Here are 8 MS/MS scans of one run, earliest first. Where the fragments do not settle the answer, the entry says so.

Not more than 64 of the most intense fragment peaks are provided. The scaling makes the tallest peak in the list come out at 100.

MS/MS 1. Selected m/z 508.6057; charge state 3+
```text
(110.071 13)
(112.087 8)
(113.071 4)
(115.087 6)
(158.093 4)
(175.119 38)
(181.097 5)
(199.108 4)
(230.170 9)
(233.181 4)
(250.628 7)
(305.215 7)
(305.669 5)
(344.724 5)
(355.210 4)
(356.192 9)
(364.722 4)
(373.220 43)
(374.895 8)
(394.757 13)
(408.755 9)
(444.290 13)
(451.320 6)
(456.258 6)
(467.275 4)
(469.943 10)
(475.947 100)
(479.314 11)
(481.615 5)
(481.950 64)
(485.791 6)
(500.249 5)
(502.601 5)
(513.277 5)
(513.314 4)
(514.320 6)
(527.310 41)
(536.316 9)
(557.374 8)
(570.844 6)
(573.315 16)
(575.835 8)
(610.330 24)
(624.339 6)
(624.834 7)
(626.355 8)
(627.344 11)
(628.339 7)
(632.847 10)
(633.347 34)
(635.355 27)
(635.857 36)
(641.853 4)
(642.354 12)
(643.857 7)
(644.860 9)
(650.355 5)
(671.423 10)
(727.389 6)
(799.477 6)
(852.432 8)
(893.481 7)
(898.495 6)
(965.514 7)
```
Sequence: [+304.2071]-RLNQPGT[+79.9663]PTR (0.99)
PTMs: a TMTpro tag on the N-terminus and phosphorylation on T7; Theoretical neutral mass: 1522.7942 Da; Intensity explained: 47%; Cleavages seen: 5 of 9; Observed mass: 1522.795 Da; Termini: one end was not made by the enzyme
Peaks accounted for: prec-H3PO4^3 at 475.947, y3 at 373.220, b7-H3PO4^2 at 527.310, y1 at 175.119, y6-H3PO4 at 610.330, b3-NH3 at 671.423, b4^2 at 408.755, y3-NH3 at 356.192, immonium R-NH3 at 112.087, b8-H3PO4^2 at 575.835, b9-H3PO4^2 at 626.355, b2-NH3 at 557.374, y8-H3PO4 at 852.432, y9-H3PO4 at 965.514, tag ion at 305.215, b6^2 at 485.791, b4-NH3 at 799.477, y4-H3PO4 at 456.258, y6-H3PO4^2 at 305.669, b3^2 at 344.724, y5-H3PO4 at 513.277, internal PT-H2O at 181.097, prec-H2O^3 at 502.601, y3-H2O at 355.210, internal PT at 199.108, y1-NH3 at 158.093

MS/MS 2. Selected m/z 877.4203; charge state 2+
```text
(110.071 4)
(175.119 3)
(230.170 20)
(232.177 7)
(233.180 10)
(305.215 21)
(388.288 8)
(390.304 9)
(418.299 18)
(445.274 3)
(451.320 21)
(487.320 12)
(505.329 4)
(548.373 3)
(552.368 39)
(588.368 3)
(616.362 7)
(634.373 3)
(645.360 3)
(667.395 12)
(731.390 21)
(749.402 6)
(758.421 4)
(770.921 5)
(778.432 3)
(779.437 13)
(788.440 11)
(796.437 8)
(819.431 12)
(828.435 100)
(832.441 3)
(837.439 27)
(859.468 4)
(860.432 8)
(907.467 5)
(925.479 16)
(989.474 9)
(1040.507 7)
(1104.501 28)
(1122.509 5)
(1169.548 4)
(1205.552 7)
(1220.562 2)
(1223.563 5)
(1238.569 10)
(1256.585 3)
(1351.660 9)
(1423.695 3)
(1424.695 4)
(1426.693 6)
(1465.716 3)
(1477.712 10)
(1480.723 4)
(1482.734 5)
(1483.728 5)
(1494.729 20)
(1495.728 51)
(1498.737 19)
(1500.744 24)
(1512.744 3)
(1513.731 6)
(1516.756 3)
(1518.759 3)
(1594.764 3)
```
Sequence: [+304.2071]-LS[+79.9663]EDEEDTK[+304.2071] (0.99)
PTMs: a TMTpro tag on the N-terminus, phosphorylation on S2 and a TMTpro tag on K9; Theoretical neutral mass: 1752.8316 Da; Intensity explained: 51%; Cleavages seen: 8 of 8; Observed mass: 1752.826 Da; Termini: one end was not made by the enzyme
Peaks accounted for: prec-H3PO4^2 at 828.435, y2 at 552.368, b7-H3PO4 at 1104.501, tag ion at 305.215, y1 at 451.320, b4-H3PO4 at 731.390, b1 at 418.299, y5 at 925.479, y3 at 667.395, b2-H3PO4 at 487.320, y8-H3PO4 at 1238.569, a1 at 390.304, b6-H3PO4 at 989.474, b5-H3PO4 at 860.432, y4 at 796.437, y6 at 1040.507, b3-H3PO4 at 616.362, b8-H3PO4 at 1205.552, y5-H2O at 907.467, y7 at 1169.548, y4-H2O at 778.432

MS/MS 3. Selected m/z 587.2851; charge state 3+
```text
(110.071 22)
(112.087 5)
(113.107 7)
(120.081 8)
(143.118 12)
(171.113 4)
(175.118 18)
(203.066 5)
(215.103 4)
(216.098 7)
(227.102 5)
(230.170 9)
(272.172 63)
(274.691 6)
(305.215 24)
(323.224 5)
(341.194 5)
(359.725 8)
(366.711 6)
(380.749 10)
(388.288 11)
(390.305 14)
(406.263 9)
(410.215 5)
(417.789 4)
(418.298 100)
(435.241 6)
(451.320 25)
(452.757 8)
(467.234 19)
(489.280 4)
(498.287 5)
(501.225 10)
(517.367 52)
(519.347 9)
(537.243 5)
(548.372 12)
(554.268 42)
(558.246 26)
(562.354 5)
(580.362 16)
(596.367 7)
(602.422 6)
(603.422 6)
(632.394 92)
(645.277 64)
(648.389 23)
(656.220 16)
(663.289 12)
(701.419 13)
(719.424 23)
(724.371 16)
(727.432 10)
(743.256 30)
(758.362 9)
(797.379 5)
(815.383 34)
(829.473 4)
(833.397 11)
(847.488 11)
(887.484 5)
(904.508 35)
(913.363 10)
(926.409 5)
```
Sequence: [+304.2071]-LVDSQGLSGC[+57.0215]S[+79.9663]PR (0.99)
PTMs: a TMTpro tag on the N-terminus, carbamidomethylation on C10 and phosphorylation on S11; Theoretical neutral mass: 1758.8296 Da; Intensity explained: 65%; Cleavages seen: 10 of 12; Observed mass: 1758.833 Da; Termini: one end was not made by the enzyme
Peaks accounted for: b1 at 418.298, b3 at 632.394, y6-H3PO4 at 645.277, y2 at 272.172, b2 at 517.367, b6 at 904.508, y8-H3PO4 at 815.383, y6 at 743.256, y5-H3PO4 at 558.246, tag ion at 305.215, b4 at 719.424, y1 at 175.118, y5 at 656.220, a1 at 390.305, b4-H2O at 701.419, internal GL-CO at 143.118, b5 at 847.488, y4-H3PO4 at 501.225, y8 at 913.363, y7-H3PO4 at 758.362, internal SQ at 216.098, y3-H3PO4 at 341.194, b6-NH3 at 887.484, immonium R-NH3 at 112.087, internal DS at 203.066, internal GL at 171.113, internal VD at 215.103, b5-H2O at 829.473

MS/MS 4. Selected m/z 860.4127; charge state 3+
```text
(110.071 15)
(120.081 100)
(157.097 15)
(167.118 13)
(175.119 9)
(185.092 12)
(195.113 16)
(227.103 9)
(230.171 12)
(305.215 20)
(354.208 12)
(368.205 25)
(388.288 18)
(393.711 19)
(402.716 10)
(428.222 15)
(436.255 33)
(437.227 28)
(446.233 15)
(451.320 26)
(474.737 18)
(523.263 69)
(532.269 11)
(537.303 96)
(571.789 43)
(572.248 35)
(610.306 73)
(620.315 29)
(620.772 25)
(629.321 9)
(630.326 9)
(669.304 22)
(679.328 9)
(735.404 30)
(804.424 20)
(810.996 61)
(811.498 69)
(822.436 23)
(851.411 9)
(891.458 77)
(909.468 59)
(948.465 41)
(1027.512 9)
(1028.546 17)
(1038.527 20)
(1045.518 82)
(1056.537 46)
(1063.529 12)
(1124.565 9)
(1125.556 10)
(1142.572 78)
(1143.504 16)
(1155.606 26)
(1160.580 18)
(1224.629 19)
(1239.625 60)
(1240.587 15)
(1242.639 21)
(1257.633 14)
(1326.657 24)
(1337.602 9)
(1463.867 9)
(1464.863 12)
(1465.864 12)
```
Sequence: [+304.2071]-MTPTSSFVSPPPPTAS[+79.9663]PHSNR (0.98)
PTMs: a TMTpro tag on the N-terminus and phosphorylation on S16; Theoretical neutral mass: 2578.2212 Da; Intensity explained: 74%; Cleavages seen: 12 of 20; Observed mass: 2578.216 Da; Termini: one end was not made by the enzyme
Peaks accounted for: immonium F at 120.081, b2 at 537.303, y10-H3PO4 at 1045.518, y11-H3PO4 at 1142.572, b6-H2O at 891.458, y5 at 610.306, y10-H3PO4^2 at 523.263, y12-H3PO4 at 1239.625, b6 at 909.468, b7 at 1056.537, y11-H3PO4^2 at 571.789, y9-H3PO4 at 948.465, y10^2 at 572.248, b1 at 436.255, b4 at 735.404, y12-H3PO4^2 at 620.315, b8 at 1155.606, y11^2 at 620.772, y13-H3PO4 at 1326.657, b5 at 822.436, y12^2 at 669.304, b9 at 1242.639, tag ion at 305.215, b5-H2O at 804.424, b7-H2O at 1038.527, b9-H2O at 1224.629, y9-H3PO4^2 at 474.737, a7 at 1028.546, y10 at 1143.504, internal PP at 195.113, internal SP-CO at 157.097, immonium H at 110.071, internal PP-CO at 167.118, internal SP at 185.092, y6-H3PO4 at 679.328, y8-H3PO4 at 851.411, y1 at 175.119, y12 at 1337.602

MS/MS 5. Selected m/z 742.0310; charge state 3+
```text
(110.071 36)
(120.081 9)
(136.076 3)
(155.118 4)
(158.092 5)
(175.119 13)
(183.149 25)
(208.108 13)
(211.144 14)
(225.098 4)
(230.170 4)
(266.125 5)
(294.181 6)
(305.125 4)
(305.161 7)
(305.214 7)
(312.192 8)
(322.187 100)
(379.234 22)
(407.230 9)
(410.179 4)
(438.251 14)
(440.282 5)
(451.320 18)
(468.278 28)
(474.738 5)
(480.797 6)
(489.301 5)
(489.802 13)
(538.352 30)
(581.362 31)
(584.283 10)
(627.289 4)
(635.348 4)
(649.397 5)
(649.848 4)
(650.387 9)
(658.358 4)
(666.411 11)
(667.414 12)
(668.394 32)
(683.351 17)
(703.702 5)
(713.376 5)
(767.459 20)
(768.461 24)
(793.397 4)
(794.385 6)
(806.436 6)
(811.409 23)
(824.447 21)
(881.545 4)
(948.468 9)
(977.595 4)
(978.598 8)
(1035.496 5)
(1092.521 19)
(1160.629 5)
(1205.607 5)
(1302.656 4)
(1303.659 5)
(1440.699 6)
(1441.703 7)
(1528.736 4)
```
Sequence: [+304.2071]-YISSS[+79.9663]PLGSHQVFDFR (0.80); [+304.2071]-YISS[+79.9663]SPLGSHQVFDFR (0.15)
Too few site-determining ions to place the modification firmly.
Observed mass: 2223.071 Da
Peaks accounted for under the best match: y2 at 322.187, immonium H at 110.071, b3 at 668.394, b2 at 581.362, b1 at 468.278, internal PL-CO at 183.149, y6 at 811.409, b5-H3PO4 at 824.447, y9 at 1092.521, y5 at 683.351, internal PL at 211.144, y1 at 175.119, y4 at 584.283, immonium F at 120.081, b3-H2O at 650.387, y7 at 948.468, y2-NH3 at 305.161, tag ion at 305.214, y6-NH3 at 794.385, a1 at 440.282, y8 at 1035.496, y10 at 1205.607, y7^2 at 474.738, internal HQ at 266.125, y11 13C at 1303.659, y1-NH3 at 158.092, internal SH at 225.098, internal GSHQ at 410.179, y6-H2O at 793.397, b10-H3PO4^2 at 658.358, y11 at 1302.656, immonium Y at 136.076

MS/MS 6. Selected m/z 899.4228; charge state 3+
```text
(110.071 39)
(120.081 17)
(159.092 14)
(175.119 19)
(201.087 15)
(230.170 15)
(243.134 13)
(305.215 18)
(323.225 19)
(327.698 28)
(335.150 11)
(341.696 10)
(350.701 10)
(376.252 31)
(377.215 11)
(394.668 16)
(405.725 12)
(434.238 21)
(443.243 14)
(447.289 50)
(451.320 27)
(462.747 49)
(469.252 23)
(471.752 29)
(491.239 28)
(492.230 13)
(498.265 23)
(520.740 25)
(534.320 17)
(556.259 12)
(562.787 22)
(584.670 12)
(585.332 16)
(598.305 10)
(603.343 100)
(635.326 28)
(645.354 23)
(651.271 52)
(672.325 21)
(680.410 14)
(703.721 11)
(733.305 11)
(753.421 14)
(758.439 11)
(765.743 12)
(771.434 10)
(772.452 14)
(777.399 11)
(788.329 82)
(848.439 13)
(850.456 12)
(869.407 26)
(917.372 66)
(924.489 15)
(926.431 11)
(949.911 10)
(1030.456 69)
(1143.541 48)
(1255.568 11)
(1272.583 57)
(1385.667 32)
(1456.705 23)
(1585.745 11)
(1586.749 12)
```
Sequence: [+304.2071]-AASS[+79.9663]PAGGGAEALELLEHC[+57.0215]GVC[+57.0215]R (0.99)
PTMs: a TMTpro tag on the N-terminus, phosphorylation on S4, carbamidomethylation on C19 and carbamidomethylation on C22; Theoretical neutral mass: 2695.2420 Da; Intensity explained: 56%; Cleavages seen: 17 of 22; Observed mass: 2695.247 Da; Termini: one end was not made by the enzyme
Peaks accounted for: b4-H3PO4 at 603.343, y6 at 788.329, y8 at 1030.456, y7 at 917.372, y10 at 1272.583, y5 at 651.271, b2 at 447.289, y9 at 1143.541, immonium H at 110.071, y11 at 1385.667, b1 at 376.252, y4 at 491.239, b6 at 869.407, y12 at 1456.705, y1 at 175.119, tag ion at 305.215, b3 at 534.320, y6^2 at 394.668, internal AE at 201.087, internal LE at 243.134, y13 13C at 1586.749, y2 at 335.150, b7 at 926.431, y13 at 1585.745, b6-H3PO4 at 771.434

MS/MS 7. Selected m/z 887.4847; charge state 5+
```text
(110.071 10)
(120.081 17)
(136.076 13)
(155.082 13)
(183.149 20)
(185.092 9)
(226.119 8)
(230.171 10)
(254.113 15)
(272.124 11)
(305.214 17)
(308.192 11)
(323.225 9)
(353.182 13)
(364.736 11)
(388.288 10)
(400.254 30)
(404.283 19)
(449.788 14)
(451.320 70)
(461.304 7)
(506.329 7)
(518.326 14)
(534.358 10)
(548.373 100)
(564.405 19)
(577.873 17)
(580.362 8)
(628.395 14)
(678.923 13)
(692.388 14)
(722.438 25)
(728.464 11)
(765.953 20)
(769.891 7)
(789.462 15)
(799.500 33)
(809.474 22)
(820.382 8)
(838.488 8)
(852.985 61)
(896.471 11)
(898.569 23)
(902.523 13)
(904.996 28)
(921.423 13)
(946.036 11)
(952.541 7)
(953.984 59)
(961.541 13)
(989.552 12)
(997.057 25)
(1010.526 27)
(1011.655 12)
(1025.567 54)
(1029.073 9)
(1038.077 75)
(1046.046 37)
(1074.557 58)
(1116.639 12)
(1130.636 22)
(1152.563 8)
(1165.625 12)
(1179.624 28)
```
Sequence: [+304.2071]-VGGPLAVLGPS[+79.9663]RSSEDLAGPLPSSVSSSSTTSSK[+304.2071]PK[+304.2071] via the M+1 peak (0.35); [+304.2071]-VGGPLAVLGPSRS[+79.9663]SEDLAGPLPSSVSSSSTTSSK[+304.2071]PK[+304.2071] via the M+1 peak (0.35); [+304.2071]-VGGPLAVLGPSRSS[+79.9663]EDLAGPLPSSVSSSSTTSSK[+304.2071]PK[+304.2071] via the M+1 peak (0.25)
Too few site-determining ions to place the modification firmly.
Observed mass: 4432.387 Da (M+1 peak)
Peaks accounted for under the best match: y2 at 548.373, y15^2 at 1038.077, y1 at 451.320, y11^2 at 852.985, b16^2 at 953.984, b19^2 at 1074.557, b19-H3PO4^2 at 1025.567, b18^2 at 1046.046, b6 at 799.500, b21^2 at 1179.624, b16-H3PO4^2 at 904.996, b17^2 at 1010.526, b18-H3PO4^2 at 997.057, y8^2 at 722.438, b7 at 898.569, b21-H3PO4^2 at 1130.636, y10^2 at 809.474, y9^2 at 765.953, b1 at 404.283, y5^2 at 577.873, tag ion at 305.214, internal PSS-H2O at 254.113, y15^3 at 692.388, y6^2 at 628.395, b3 at 518.326, y7^2 at 678.923, internal GP at 155.082, b17-H3PO4^2 at 961.541, y12^2 at 902.523, y14^2 at 989.552, b8 at 1011.655, y13^2 at 946.036, internal PSS at 272.124, b5 at 728.464, b15^2 at 896.471, y4^2 at 534.358, internal PS at 185.092, y15-H2O^2 at 1029.073, internal AGP at 226.119, b2 at 461.304

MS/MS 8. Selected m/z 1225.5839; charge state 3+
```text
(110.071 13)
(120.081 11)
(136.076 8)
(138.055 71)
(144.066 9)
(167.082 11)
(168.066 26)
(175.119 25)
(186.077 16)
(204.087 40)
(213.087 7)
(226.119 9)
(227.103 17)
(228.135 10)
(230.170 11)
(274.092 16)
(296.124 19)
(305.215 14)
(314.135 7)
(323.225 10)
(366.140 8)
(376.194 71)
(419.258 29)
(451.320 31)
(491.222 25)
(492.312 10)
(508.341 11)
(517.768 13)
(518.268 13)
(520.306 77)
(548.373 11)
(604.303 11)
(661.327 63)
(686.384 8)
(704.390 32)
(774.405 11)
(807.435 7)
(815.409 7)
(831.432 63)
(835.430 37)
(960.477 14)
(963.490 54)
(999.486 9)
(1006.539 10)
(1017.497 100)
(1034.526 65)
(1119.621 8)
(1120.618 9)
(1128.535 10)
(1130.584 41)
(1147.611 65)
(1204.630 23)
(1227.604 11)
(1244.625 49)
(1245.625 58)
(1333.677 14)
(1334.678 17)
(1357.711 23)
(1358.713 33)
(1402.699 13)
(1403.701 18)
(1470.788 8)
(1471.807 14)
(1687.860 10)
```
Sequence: [+304.2071]-NTPSMQALGES[+79.9663]PESSSSELLNLGEGLGLDSNR via the M+1 peak (0.60); [+304.2071]-NTPSMQALGESPES[+79.9663]SSSELLNLGEGLGLDSNR via the M+1 peak (0.10); [+304.2071]-NTPSMQALGESPESS[+79.9663]SSELLNLGEGLGLDSNR via the M+1 peak (0.10); [+304.2071]-NTPSMQALGESPESSS[+79.9663]SELLNLGEGLGLDSNR via the M+1 peak (0.10)
Too few site-determining ions to place the modification firmly.
Observed mass: 3673.730 Da (M+1 peak)
Peaks accounted for under the best match: y10 at 1017.497, b2 at 520.306, y3 at 376.194, b8 at 1147.611, b7 at 1034.526, y8 at 831.432, y6 at 661.327, y12 13C at 1245.625, b6 at 963.490, y12 at 1244.625, y11 at 1130.584, b5 at 835.430, y13 13C at 1358.713, b4 at 704.390, b1 at 419.258, y4 at 491.222, y1 at 175.119, b9 at 1204.630, y13 at 1357.711, internal PES-H2O at 296.124, b11-H3PO4 13C at 1403.701, internal PE at 227.103, b10 13C at 1334.678, y9 at 960.477, tag ion at 305.215, b10 at 1333.677, b11-H3PO4 at 1402.699, y12-NH3 at 1227.604, y7 at 774.405, y5 at 604.303, a2 at 492.312, internal LN at 228.135, a7 at 1006.539, y10-H2O at 999.486, a8 13C at 1120.618, y14 at 1470.788, b4-H2O at 686.384, a8 at 1119.621, internal PES at 314.135, a5 at 807.435

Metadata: The analysed material came from Homo sapiens. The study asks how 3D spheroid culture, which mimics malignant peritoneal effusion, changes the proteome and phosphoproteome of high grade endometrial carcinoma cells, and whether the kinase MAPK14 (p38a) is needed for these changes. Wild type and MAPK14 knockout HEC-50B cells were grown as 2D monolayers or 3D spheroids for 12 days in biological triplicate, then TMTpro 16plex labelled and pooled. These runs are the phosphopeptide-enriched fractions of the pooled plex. Sample conditions: strain: HEC-50B; material: cells; time: 12 days culture; extract: phosphopeptides (Fe-NTA enrichment); mixed conditions: wild type and MAPK14 knockout, 2D monolayer and 3D spheroid; fraction: 3. Protease used: trypsin. Recorded with HCD fragmentation (instrument: Orbitrap Exploris 480).